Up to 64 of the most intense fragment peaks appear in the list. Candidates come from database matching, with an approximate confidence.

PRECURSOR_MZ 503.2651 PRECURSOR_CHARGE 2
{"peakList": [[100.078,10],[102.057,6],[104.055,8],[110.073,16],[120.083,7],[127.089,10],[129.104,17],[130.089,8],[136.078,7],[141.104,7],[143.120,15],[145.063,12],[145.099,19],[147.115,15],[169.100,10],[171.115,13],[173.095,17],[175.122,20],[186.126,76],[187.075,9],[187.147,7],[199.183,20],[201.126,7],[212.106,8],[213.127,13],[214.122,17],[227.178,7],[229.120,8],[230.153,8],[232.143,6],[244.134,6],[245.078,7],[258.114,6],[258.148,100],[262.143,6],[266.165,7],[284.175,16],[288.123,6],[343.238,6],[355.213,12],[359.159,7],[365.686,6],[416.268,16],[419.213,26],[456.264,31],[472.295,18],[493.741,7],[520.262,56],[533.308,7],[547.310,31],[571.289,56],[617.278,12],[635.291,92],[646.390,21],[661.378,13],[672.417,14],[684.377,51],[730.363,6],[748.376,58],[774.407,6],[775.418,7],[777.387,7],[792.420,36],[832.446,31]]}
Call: SGLLDTPM[+15.9949]R
Probability: 99%
Modified residues: oxidation on M8
Formula: C41H72N12O15S
Mass error: +19.4 ppm
Cleavages seen: 6 of 8
Protein match: GTP cyclohydrolase 1 (folE, A0A1D2KB87)
Observed mass: 1004.516 Da
Order not fixed by the main ion series: S1-G2, P7-M8
Marked peaks: y1 (175.122), y3 (419.213), y4 (520.262), y5 (635.291), y6 (748.376), b2 (145.063), b3 (258.148), y3-CH4SO (355.213), y4-CH4SO (456.264), y5-CH4SO (571.289), y5-H2O (617.278), y6-CH4SO (684.377), y6-H2O (730.363), y6-H2O^2 (365.686), a3 (230.153), imm M (104.055)
Probably mixed in: ATGEVMAIGR (2+, m/z 502.77): b2 (173.095), y2 (232.143), b4 (359.159), y4 (416.268), y5 (547.310), y8 (832.446)

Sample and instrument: Conditions of this sample: material: bacterial cells; medium: meat simulation medium; time: exponential growth phase. The protease used was trypsin. Tandem mass spectra were obtained on Q Exactive HF-X by means of HCD fragmentation.